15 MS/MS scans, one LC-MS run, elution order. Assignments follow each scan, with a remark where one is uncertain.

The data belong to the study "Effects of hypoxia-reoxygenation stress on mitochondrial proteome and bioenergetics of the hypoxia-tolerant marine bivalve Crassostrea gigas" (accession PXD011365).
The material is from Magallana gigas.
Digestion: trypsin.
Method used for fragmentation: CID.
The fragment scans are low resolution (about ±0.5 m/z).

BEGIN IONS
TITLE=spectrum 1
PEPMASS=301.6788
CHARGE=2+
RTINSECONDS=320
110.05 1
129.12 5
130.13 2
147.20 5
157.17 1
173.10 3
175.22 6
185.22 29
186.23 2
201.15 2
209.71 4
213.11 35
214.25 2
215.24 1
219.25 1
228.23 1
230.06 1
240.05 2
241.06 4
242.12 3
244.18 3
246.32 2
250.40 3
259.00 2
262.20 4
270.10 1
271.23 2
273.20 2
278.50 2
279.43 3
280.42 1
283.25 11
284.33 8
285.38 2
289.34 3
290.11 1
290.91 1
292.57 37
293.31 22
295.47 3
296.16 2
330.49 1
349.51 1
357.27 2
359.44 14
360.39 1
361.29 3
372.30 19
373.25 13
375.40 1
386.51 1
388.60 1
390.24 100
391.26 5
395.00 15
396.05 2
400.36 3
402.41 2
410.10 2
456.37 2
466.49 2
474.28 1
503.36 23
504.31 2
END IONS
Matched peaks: nothing assigned
Interpretation: unidentified

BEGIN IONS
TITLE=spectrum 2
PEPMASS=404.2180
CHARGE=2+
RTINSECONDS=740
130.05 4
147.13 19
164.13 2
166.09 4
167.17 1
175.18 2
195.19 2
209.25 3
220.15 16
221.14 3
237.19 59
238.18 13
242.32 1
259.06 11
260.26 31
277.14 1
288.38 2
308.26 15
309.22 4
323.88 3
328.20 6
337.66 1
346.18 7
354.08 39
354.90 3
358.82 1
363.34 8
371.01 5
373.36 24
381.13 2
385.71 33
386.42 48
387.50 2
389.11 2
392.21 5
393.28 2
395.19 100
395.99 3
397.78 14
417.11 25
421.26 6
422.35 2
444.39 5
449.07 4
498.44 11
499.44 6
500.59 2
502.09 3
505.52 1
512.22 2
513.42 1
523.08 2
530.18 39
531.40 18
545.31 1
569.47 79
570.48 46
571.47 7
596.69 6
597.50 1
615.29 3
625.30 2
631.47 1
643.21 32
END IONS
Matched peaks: 395.19 is prec-H2O 2+ | 530.18 is b5-H2O | 260.26 is y2 | 417.11 is b4-H2O | 373.36 is y3 | 147.13 is y1 | 259.06 is b2-H2O | 346.18 is b3-H2O | 444.39 is y4 | 130.05 is y1-NH3
Interpretation: EM(+15.99)SALIK
How sure: 90%
Alternatives: none in contention
Precursor error: +0.8 ppm

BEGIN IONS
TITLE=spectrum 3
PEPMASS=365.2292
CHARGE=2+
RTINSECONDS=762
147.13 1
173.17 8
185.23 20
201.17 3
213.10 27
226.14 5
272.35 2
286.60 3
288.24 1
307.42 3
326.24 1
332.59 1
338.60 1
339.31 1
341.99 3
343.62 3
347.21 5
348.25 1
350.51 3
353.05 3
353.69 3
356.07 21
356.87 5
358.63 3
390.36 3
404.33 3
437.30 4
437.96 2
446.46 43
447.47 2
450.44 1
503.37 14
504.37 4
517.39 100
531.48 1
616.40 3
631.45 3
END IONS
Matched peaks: nothing assigned
Interpretation: unidentified

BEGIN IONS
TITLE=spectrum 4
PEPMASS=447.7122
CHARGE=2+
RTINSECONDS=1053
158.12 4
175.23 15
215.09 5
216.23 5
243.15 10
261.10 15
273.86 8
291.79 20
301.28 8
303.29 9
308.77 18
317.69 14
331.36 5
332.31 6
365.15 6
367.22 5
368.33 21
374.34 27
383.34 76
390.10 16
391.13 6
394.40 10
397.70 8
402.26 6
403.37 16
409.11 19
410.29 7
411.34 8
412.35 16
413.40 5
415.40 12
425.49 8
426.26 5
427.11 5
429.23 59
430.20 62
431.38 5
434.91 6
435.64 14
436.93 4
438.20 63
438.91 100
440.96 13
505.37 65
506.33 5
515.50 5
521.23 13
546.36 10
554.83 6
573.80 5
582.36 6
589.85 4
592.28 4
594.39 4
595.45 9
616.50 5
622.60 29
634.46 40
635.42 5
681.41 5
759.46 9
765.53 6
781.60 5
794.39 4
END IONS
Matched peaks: 438.91 is prec-H2O 2+ | 383.34 is y6 2+ | 505.37 is y4 | 634.46 is y5 | 374.34 is y3 | 390.10 is b3 | 261.10 is b2 | 175.23 is y1 | 317.69 is y5 2+ | 521.23 is b4 | 243.15 is b2-H2O | 303.29 is y2 | 765.53 is y6 | 391.13 is b3 13C | 506.33 is y4 13C | 635.42 is y5 13C | 158.12 is y1-NH3 | 592.28 is b5
Interpretation: (+42.01)-SMEMAKR
How sure: 90%
Alternatives: none in contention
Precursor error: -0.1 ppm

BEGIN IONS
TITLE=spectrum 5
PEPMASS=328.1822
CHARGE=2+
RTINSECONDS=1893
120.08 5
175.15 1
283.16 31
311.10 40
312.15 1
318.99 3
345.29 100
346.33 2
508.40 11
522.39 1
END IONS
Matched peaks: nothing assigned
Interpretation: none found

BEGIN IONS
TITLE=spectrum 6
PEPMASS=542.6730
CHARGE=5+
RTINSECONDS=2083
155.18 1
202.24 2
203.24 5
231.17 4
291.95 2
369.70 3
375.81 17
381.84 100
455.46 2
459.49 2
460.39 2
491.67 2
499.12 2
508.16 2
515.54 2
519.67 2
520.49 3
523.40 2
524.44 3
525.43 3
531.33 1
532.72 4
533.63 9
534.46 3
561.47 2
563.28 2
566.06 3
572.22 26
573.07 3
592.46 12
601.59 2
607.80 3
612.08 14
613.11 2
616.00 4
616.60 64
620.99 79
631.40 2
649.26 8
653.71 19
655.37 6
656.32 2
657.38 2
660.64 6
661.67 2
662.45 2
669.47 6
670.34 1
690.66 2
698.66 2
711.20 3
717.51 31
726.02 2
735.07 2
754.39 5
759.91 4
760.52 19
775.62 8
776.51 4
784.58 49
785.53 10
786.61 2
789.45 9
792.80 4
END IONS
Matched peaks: nothing assigned
Interpretation: no confident match

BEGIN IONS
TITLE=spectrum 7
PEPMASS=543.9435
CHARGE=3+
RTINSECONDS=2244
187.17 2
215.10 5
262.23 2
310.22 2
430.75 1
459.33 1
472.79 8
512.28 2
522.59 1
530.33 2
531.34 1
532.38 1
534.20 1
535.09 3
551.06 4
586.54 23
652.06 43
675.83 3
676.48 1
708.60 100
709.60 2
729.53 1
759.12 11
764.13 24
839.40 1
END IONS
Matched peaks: 708.60 is y12 2+ | 652.06 is y11 2+ | 586.54 is y10 2+ | 759.12 is y13 2+ | 472.79 is y12 3+ | 215.10 is b2 | 551.06 is y9 2+ | 675.83 is b12-H2O 2+ | 512.28 is b5-H2O | 310.22 is b3-H2O | 530.33 is b5
Interpretation: LTIMAPTRPEEEDK
How sure: 90%
Alternatives: none in contention
Precursor error: +0.4 ppm

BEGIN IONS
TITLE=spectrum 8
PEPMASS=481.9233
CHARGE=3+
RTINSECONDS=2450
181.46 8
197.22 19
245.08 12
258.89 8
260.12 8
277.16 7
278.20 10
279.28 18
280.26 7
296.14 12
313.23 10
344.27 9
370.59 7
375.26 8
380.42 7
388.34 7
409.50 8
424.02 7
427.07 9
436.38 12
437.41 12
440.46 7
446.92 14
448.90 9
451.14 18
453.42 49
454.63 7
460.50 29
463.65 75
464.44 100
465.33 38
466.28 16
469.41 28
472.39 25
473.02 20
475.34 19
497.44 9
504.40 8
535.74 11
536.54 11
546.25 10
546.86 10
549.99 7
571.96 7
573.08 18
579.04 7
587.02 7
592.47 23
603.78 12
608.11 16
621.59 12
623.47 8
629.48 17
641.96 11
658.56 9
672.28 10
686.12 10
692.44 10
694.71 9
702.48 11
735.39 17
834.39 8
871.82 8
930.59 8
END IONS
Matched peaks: nothing assigned
Interpretation: no confident match

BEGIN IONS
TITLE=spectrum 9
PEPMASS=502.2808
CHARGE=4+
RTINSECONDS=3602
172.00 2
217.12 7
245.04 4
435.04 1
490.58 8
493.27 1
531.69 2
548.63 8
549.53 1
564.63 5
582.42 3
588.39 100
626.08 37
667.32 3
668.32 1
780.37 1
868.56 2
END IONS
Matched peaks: 588.39 is y16 3+ | 626.08 is y17 3+ | 490.58 is y9-NH3 2+ | 548.63 is y10 2+ | 217.12 is a2 | 564.63 is y15 3+ | 245.04 is b2 | 667.32 is b6 | 868.56 is y8 | 668.32 is b6 13C
Interpretation: MLAVDHEDVKPDILILGK
How sure: 90%
Alternatives: none in contention
Precursor error: +1.1 ppm

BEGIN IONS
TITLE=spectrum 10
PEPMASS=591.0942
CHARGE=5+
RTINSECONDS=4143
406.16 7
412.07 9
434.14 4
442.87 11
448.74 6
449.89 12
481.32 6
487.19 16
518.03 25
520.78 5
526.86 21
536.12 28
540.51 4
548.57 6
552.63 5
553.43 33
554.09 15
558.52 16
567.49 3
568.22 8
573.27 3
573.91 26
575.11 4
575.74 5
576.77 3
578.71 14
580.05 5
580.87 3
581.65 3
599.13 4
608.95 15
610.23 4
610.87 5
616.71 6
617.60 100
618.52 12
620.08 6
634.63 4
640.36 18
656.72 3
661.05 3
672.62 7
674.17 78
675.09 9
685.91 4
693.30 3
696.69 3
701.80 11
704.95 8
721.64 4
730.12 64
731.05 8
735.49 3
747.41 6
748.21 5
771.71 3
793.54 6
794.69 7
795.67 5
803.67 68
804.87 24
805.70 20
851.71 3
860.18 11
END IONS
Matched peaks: 617.60 is y10 2+ | 674.17 is y11 2+ | 803.67 is b13 2+ | 730.12 is b12 2+ | 553.43 is y9 2+ | 536.12 is b13 3+ | 573.91 is b14 3+ | 518.03 is y8 2+ or y4-NH3 | 487.19 is b12 3+ | 860.18 is b14 2+ | 568.22 is b5
Interpretation: NVKPEHYLNTM(+15.99)DFLQAIRETQEKM
How sure: 90%
Alternatives: none in contention
Precursor error: +1.0 ppm

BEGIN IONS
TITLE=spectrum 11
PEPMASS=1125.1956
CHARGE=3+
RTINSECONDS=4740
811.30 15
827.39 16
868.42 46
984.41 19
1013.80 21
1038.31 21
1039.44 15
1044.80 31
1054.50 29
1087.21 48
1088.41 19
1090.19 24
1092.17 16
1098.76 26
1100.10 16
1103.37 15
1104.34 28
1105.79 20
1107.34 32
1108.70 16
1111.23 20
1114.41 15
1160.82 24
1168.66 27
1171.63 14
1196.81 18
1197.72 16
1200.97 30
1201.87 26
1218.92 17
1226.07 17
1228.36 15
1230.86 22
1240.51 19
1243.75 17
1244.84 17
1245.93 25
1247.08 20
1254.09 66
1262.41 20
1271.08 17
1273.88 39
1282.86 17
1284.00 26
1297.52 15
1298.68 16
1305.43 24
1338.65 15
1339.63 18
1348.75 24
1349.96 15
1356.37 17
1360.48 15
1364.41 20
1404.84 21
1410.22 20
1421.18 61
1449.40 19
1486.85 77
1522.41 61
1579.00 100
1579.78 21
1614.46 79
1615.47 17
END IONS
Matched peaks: 1579.00 is b29 2+ | 1486.85 is b27 2+ | 1421.18 is b26 2+ | 1522.41 is b28 2+ | 1087.21 is b20 2+ | 868.42 is y8 | 1168.66 is b11 or b21 2+ | 1348.75 is y12 | 1013.80 is b19 2+
Interpretation: M(+15.99)DMAISALFDGDLSKAEDVFYGLGFMMALAK
How sure: 55%
Alternatives: MDM(+15.99)AISALFDGDLSKAEDVFYGLGFMMALAK (confidence 35%)
Positional isomers that this scan does not fully resolve.

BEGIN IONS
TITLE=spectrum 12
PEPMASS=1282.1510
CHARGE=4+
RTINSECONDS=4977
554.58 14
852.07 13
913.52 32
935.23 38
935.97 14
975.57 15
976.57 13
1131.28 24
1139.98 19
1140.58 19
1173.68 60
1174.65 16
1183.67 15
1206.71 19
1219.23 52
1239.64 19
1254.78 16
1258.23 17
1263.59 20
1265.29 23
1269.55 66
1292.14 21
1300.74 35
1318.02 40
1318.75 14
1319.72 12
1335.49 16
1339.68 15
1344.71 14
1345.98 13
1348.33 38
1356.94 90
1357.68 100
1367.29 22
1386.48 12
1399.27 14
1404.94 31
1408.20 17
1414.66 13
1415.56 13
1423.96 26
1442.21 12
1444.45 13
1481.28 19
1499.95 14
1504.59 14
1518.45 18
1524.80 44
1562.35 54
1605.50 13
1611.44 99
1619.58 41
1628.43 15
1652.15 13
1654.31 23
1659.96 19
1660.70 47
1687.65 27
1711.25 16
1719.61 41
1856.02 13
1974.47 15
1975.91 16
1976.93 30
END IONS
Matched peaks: nothing assigned
Interpretation: no peptide assigned

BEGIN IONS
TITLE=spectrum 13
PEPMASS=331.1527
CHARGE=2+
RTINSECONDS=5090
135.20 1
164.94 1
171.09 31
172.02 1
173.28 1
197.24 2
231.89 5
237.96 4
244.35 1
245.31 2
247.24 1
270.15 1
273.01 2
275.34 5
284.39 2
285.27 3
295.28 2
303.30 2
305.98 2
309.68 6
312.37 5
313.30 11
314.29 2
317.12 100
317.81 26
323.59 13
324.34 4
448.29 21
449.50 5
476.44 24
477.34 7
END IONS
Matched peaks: nothing assigned
Interpretation: unknown

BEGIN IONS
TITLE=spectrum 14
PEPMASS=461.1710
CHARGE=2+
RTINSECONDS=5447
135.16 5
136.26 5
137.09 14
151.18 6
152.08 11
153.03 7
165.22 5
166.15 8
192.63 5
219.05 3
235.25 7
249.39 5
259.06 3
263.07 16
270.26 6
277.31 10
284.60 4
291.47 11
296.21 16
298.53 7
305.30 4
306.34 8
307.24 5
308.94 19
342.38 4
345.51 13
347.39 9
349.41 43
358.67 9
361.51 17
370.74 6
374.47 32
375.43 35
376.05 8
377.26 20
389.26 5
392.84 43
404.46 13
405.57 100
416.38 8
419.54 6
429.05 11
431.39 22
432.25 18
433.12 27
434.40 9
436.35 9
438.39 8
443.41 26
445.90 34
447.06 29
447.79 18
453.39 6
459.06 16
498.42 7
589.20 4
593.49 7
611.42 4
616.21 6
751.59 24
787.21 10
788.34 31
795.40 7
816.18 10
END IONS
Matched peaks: nothing assigned
Interpretation: no reliable match

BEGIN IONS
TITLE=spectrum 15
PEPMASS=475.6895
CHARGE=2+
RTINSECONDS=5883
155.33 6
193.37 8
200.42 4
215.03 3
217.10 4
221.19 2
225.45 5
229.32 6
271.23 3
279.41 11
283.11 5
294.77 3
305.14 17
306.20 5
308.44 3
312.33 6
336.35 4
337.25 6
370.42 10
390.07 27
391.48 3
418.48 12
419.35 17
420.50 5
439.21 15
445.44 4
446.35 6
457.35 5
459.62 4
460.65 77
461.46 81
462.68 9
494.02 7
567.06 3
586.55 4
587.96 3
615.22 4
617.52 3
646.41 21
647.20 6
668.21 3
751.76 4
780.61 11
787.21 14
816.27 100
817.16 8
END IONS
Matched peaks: nothing assigned
Interpretation: unidentified